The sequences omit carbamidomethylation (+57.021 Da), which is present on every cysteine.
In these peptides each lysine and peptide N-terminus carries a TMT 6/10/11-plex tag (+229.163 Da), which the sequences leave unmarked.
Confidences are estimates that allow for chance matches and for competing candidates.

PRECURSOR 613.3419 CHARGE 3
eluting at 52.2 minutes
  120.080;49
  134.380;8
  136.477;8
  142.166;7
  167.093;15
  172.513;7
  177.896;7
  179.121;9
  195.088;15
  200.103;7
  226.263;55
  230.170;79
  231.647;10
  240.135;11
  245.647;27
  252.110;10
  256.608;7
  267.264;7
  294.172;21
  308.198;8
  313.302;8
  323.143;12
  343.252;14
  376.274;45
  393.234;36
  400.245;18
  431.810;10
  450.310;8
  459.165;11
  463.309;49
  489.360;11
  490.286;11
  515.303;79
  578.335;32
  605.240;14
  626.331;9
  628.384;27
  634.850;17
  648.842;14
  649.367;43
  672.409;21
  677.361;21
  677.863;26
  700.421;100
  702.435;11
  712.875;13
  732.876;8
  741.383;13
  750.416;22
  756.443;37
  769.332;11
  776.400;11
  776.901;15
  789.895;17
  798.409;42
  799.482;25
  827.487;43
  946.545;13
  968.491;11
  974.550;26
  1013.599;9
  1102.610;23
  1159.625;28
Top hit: YPPIVASMTADSK [99%]
PTMs: only the fixed ones | Monoisotopic mass: 1837.0061 Da | Precursor error: -1.2 ppm | Explained intensity: 33% | Source protein: Large ribosomal subunit protein mL65 (MRPS30, Q9NP92) | Protein positions: 44-56 | Observed mass: 1837.004 Da
Matched peaks:
intact tag: 230.170
int(PPI): 308.198
y_1: 376.274
b_1: 393.234
y_2: 463.309
b_2: 490.286
y_3: 578.335
y_4: 649.367
b_4: 700.421
y_5: 750.416
b_5: 799.482
y_7: 968.491

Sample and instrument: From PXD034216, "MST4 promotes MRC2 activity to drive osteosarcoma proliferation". The specimen is from Homo sapiens. The sample: strain: SaOS-2; material: osteosarcoma cells; tmt mix: MST4 overexpression and empty vector control, three replicates each. For digestion, trypsin was used. Acquired on Orbitrap Fusion with HCD.